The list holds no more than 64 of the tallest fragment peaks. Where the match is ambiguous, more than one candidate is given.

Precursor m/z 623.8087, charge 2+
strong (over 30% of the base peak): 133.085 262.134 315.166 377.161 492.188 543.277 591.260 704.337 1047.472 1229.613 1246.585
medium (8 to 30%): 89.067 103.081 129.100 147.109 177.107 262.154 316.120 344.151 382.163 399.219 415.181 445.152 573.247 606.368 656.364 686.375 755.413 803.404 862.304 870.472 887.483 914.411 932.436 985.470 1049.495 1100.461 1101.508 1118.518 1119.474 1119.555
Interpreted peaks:
147.109	y1
262.134	y2
377.161	y3
492.188	y4
591.260	y5
704.337	y6
803.404	y7
932.436	y8
1047.472	y9
1118.518	y10
315.166	b3
543.277	b5
656.364	b6
755.413	b7
870.472	b8
985.470	b9
129.100	y1-18
573.247	y5-18
1101.508	y10-17
415.181	int. ADEV
445.152	int. VDDD
Interpretation: KADEVIVDDDK [0.99]
Elemental formula: C52H87N13O22
Share of listed intensity explained: 60%
Backbone bonds with an ion: 10 of 10
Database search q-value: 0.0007
From protein: Peptide methionine sulfoxide reductase MsrA/MsrB (msrAB, O25011)
Location: 190-200
Species: Helicobacter pylori
Order not shown by the fragments: none

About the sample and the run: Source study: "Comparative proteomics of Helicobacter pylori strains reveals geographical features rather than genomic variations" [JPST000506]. Sample details: organism: Helicobacter pylori. Digestion protease: trypsin.